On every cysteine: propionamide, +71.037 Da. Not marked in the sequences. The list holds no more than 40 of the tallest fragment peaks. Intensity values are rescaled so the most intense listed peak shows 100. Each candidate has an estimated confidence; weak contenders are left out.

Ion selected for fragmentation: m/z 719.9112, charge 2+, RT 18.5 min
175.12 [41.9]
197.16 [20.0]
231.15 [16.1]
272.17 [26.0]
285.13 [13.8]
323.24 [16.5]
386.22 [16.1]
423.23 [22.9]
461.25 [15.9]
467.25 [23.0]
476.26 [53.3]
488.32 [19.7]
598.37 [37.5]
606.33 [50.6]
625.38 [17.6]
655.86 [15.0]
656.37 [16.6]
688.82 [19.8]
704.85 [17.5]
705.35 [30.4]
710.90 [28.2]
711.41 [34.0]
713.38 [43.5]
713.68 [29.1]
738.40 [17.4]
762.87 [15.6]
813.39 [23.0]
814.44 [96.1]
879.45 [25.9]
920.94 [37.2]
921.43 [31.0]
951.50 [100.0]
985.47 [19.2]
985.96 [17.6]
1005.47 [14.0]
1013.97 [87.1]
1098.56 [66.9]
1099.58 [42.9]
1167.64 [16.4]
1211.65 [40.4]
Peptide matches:
* KVLFHTDLVNPR 99%
Formula: C66H107N19O17
Theoretical neutral mass: 1437.8092 Da
Share of listed intensity explained: 59%
Bonds covered: 10 of 11
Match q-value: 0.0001
Measured neutral mass: 1437.808 Da
Fragment ions:
y1: 175.12
y2: 272.17
int(FH): 285.13
b3-H2O: 323.24
y3: 386.22
y8-H2O²⁺: 467.25
y8²⁺: 476.26
b4: 488.32
y5: 598.37
y10²⁺: 606.33
b5: 625.38
y11²⁺: 655.86
precursor-H2O²⁺: 710.90
precursor-NH3²⁺: 711.41
y6: 713.38
y7: 814.44
y8: 951.50
y9: 1098.56
b10: 1167.64
y10: 1211.65

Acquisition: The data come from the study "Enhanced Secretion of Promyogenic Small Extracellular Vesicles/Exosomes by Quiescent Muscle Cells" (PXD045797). Material from Mus musculus was analysed. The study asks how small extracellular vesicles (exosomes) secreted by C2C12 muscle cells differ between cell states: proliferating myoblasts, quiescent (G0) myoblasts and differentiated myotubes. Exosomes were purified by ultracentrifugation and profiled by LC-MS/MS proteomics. Sample conditions: strain: C2C12A2 myoblast subclone; material: small extracellular vesicles (exosomes) from culture supernatant; extract: ultracentrifugation exosome pellet, SDS-PAGE in-gel trypsin digest. Enzymatic digestion was performed using trypsin. Acquisition details: instrument Orbitrap Exploris 240, fragmentation HCD.